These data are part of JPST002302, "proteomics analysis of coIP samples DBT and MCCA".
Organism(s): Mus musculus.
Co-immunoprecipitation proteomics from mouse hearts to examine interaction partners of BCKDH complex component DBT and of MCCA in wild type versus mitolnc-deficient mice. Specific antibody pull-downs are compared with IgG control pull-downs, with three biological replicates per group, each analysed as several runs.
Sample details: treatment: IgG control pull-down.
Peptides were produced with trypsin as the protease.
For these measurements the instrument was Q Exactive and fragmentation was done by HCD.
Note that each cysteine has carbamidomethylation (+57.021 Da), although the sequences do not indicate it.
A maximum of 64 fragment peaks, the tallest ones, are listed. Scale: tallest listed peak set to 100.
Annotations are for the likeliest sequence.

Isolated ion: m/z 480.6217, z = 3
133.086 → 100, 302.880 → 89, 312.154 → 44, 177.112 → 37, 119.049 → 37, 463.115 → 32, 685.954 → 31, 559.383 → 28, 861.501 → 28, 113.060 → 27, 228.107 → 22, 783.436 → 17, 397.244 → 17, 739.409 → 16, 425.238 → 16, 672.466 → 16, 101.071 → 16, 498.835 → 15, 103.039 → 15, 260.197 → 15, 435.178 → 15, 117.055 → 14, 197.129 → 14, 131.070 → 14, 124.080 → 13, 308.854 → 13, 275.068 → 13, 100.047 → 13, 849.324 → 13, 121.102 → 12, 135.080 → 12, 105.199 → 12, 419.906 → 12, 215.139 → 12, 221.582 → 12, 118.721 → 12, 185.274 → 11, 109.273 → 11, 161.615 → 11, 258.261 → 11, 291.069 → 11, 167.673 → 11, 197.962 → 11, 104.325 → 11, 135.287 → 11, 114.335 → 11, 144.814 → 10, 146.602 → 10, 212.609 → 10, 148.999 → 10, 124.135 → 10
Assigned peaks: Imm-Q 101.071; b2 197.129; y2 260.197; b3 312.154; a4 397.244; b4 425.238; y5 559.383; y6 672.466
Likeliest peptide: (+26)-IGDLQSQIVSLLK, 40%
Neutral mass: 1438.843 Da